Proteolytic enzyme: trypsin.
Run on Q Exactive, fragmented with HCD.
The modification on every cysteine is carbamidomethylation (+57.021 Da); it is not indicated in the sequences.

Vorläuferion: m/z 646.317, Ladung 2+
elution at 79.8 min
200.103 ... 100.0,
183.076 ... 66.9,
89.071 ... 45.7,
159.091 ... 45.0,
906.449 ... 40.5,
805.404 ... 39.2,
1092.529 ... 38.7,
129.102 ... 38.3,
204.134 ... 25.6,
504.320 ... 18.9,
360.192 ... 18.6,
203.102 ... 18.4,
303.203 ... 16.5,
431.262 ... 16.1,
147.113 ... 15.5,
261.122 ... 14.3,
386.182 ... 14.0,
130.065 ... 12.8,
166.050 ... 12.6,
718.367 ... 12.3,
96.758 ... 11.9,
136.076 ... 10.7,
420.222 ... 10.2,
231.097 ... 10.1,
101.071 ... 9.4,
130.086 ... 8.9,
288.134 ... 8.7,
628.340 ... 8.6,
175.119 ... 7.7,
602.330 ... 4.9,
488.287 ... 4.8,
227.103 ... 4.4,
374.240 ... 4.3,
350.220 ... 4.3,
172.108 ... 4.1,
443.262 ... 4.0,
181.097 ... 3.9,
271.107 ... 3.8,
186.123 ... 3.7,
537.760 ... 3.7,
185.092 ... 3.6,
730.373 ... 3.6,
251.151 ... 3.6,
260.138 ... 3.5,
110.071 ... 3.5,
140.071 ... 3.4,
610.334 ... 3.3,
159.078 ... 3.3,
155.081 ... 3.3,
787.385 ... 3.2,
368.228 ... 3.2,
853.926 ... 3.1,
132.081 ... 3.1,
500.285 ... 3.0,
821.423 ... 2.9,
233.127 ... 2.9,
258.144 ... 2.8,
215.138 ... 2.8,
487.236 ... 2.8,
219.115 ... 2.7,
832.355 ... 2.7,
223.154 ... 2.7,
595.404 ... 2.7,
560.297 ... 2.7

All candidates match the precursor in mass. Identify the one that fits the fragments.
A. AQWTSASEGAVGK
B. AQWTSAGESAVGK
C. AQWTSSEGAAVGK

A - AQWTSASEGAVGK.

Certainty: 99%
Assigned peaks: y(1) at 147.11; y(2) at 204.13; y(3) at 303.20; y(4) at 374.24; y(5) at 431.26; y(6) at 560.30; y(8) at 718.37; y(9) at 805.40; y(10) at 906.45; y(11) at 1092.53; b(2) at 200.10; b(3) at 386.18; b(4) at 487.24; y(1)-H2O at 129.10; y(1)-NH3 at 130.09; y(2)-H2O at 186.12; y(9)-H2O at 787.39; y(11)-H2O^2 at 537.76; b(2)-NH3 at 183.08; a(2) at 172.11; internal SA at 159.08; internal WT-CO at 260.14; internal WT at 288.13; imm Q at 101.07; imm W at 159.09